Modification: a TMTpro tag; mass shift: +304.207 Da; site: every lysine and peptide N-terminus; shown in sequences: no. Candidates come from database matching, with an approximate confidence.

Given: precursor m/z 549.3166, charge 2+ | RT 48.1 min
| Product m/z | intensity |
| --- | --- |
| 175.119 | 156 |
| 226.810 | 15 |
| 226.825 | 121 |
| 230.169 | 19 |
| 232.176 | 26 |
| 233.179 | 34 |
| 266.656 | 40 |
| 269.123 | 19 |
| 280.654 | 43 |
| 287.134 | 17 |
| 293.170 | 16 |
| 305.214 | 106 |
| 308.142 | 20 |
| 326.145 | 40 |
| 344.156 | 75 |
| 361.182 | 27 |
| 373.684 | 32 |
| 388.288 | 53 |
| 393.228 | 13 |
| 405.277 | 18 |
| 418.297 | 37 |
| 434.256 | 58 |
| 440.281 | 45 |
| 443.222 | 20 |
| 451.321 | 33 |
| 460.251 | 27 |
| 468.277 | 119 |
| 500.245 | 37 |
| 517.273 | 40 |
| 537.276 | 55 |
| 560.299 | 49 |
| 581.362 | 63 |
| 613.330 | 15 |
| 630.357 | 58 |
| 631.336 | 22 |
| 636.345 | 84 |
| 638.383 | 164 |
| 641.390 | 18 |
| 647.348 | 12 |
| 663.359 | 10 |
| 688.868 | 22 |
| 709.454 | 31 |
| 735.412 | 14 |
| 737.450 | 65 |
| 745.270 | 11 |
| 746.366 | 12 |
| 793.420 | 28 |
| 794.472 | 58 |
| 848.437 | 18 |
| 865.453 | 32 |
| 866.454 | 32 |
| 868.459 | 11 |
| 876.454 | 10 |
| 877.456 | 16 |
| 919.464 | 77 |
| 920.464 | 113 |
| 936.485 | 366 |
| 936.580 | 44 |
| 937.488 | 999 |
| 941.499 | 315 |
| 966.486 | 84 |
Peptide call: YIGVGER
ID confidence: firm
Other possibilities: -
PTMs: only the fixed ones | Chemical formula: C43[13C]7H81N11[15N]2O14 | Theoretical neutral mass: 1096.6201 Da | Explained intensity: 27% | Backbone bonds with an ion: 6 of 6 | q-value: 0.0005 | Order taken from the database: none
Peak assignments:
* 175.12 = y1
* 287.13 = y2-NH3
* 305.21 = intact tag
* 344.16 = y3-NH3
* 361.18 = y3
* 440.28 = a1
* 443.22 = y4-NH3
* 460.25 = y4
* 468.28 = b1
* 500.25 = y5-NH3
* 517.27 = y5
* 581.36 = b2
* 613.33 = y6-NH3
* 630.36 = y6
* 638.38 = b3
* 709.45 = a4
* 737.45 = b4
* 794.47 = b5

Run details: Cleavage enzyme: trypsin. The experiment used Orbitrap Fusion Lumos as its mass spectrometer.